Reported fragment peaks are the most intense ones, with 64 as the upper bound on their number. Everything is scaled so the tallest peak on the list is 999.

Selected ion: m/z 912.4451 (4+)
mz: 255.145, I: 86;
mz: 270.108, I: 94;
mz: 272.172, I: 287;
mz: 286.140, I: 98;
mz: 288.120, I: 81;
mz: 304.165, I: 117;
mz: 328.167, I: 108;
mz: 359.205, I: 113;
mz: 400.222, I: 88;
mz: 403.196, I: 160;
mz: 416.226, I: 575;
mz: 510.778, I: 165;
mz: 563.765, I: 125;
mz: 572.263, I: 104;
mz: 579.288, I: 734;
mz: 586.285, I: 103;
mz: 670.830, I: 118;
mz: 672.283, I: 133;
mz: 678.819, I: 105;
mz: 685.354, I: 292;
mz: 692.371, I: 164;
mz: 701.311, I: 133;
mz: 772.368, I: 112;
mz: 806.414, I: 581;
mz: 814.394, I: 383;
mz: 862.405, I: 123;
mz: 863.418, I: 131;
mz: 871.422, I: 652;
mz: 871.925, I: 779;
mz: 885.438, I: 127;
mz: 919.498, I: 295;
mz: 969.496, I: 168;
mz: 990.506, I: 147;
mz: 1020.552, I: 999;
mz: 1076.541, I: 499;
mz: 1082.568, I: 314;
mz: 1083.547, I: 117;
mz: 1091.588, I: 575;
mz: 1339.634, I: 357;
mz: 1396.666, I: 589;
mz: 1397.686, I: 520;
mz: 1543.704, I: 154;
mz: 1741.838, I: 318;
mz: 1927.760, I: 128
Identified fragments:
  871.925 y(15)++ M+1
  579.288 y(5)
  871.422 y(15)++
  1396.666 y(12)
  806.414 y(7)
  416.226 y(4)
  814.394 b(9)
  1339.634 y(11)
  1741.838 y(15)
  1082.568 y(9)
  919.498 y(8)
  685.354 b(8)
  272.172 y(2)
  692.371 y(6)
  403.196 int(PTFG)
  885.438 b(10)
  862.405 y(15)-H2O++
  304.165 int(VGF)
  359.205 y(3)
  772.368 y(13)++
  586.285 b(7)
  286.140 int(GEV)
  270.108 int(TGE-H2O)
  400.222 b(5)
  255.145 y(2)-NH3
  288.120 int(TGE)
Ranking: {"IAASGGEVEATTGETEVGFVPTFGPC(cam)YLNLYGSPR": "very strong, 99%"}
PTMs: carbamidomethylation on C26 | Calculated monoisotopic mass: 3645.7297 Da | Precursor mass error: +5.9 ppm | Bonds covered: 17 of 34 | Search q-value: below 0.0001 | Source protein: Myoferlin (Myof, Q69ZN7) | Protein's organism: Mus musculus | Observed mass: 3645.751 Da | Residues the ladder does not order: I1-G5, G6-E7, T11-V20, P21-T22, P25-C26, P34-R35

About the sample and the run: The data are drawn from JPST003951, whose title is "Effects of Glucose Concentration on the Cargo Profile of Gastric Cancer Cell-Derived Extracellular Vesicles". The sample was sourced from Mus musculus. EVs isolated from conditioned media of GAN-KP cells; proteins analysed by LC-MS/MS on a Q Exactive and searched against SwissProt Mus musculus. The sample: strain: GAN-KP gastric cancer cells; material: extracellular vesicles from conditioned medium. Proteolytic enzyme: trypsin. Source instrument: Q Exactive.